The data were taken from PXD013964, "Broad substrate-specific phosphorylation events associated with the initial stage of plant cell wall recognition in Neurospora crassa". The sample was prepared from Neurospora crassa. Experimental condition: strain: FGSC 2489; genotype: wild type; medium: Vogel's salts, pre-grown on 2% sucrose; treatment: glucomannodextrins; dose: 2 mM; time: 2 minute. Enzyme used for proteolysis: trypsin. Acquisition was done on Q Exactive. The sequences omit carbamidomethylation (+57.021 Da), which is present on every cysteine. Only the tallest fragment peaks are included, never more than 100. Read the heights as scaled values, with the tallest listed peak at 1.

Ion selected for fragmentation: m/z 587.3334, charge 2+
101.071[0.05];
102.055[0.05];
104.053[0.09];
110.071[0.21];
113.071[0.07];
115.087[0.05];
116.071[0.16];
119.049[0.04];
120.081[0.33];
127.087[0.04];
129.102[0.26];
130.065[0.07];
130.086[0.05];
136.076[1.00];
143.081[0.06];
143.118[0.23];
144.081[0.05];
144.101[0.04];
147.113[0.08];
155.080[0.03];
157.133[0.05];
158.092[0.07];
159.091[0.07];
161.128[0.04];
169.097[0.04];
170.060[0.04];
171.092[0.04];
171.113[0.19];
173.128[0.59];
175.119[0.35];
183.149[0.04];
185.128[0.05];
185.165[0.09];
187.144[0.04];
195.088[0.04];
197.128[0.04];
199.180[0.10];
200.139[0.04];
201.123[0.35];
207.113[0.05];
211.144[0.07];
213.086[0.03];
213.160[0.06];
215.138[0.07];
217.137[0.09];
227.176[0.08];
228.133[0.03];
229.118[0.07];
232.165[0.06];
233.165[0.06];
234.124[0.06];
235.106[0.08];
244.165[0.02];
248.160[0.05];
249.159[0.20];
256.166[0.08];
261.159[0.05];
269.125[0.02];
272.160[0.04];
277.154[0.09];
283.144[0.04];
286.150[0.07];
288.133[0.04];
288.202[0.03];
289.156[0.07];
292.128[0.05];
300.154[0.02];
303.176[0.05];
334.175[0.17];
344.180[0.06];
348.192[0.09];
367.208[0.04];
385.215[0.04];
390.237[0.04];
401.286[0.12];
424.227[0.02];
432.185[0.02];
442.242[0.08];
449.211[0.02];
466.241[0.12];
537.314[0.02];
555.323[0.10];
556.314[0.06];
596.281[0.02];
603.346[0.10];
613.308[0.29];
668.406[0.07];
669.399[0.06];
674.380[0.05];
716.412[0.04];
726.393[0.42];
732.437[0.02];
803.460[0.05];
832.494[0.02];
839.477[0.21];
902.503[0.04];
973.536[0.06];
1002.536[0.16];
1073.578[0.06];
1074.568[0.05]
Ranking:
1. SLASFILGHTK - confident, 98%
Modifications: none; Monoisotopic mass: 1172.6554 Da; Precursor mass error: -2.6 ppm; Cleavages seen: 8 of 10; Source protein: Nucleoporin Nup159/Nup146 N-terminal domain-containing protein (NCU08604, Q7SDF8); Residues: 1182-1192; Observed mass: 1172.652 Da
Peak identities:
y1: 147.11
y2: 248.16
y3: 385.22
y4: 442.24
y5: 555.32
y6: 668.41
y8: 902.50
y9: 973.54
b2: 201.12
b3: 272.16
b7: 732.44
y1-H2O: 129.10
y1-NH3: 130.09
y3-H2O: 367.21
y4-H2O: 424.23
y5-H2O: 537.31
a2: 173.13
a3: 244.17
SFI internal: 348.19
H immonium: 110.07
F immonium: 120.08
Apparently also in the isolation window: VAYLLFYQR, 2+, precursor 586.83. Ions: b2 171.11, y1 175.12, y2 303.18, b3 334.18, y3 466.24, y4 613.31, y5 726.39, y6 839.48, y7 1002.54, y8 1073.58